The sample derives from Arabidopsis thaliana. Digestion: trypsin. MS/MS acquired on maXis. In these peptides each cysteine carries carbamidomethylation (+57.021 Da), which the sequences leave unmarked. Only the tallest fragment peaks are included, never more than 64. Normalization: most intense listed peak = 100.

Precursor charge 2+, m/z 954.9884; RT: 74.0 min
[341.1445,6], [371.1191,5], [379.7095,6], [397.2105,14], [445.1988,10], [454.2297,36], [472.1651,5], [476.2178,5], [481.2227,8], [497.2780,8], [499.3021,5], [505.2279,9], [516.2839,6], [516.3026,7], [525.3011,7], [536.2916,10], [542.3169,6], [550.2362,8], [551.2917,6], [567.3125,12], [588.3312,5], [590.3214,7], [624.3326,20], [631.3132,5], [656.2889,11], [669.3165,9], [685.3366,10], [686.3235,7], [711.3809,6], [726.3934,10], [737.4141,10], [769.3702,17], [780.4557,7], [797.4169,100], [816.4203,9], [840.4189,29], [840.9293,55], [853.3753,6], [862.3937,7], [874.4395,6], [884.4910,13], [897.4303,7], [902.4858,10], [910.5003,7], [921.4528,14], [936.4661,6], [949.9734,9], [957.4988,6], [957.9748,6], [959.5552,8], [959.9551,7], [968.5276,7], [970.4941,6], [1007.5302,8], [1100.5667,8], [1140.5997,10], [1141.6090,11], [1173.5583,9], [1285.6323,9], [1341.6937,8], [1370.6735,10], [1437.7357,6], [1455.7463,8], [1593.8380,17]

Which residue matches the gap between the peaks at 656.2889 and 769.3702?
Peak-to-peak difference 113.0813; matches leucine or isoleucine (L/I), residue mass 113.0841.

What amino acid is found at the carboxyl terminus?
Lysine, written K.

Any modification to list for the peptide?
No.

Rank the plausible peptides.
DLSPDQIQQFLGLGYSK (prob. 99%)

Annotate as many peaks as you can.
y3 (397.2105), y4 (454.2297), y5 (567.3125), y6 (624.3326), y7 (737.4141), y8 (884.4910), y10 (1140.5997), y14 (1593.8380), y14++ (797.4169), y15++ (840.9293), b6 (656.2889), b7 (769.3702), b8 (897.4303), b11 (1285.6323), b13 (1455.7463), b13-H2O (1437.7357), internal-PDQ (341.1445), y10 13C (1141.6090)

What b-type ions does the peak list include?
b6, b7, b8, b11 and b13.

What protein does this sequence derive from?
Protein transport protein SEC23 G (SEC23G, Q84WI4), residues 235 to 251; it is shared, with other genes numbering 4.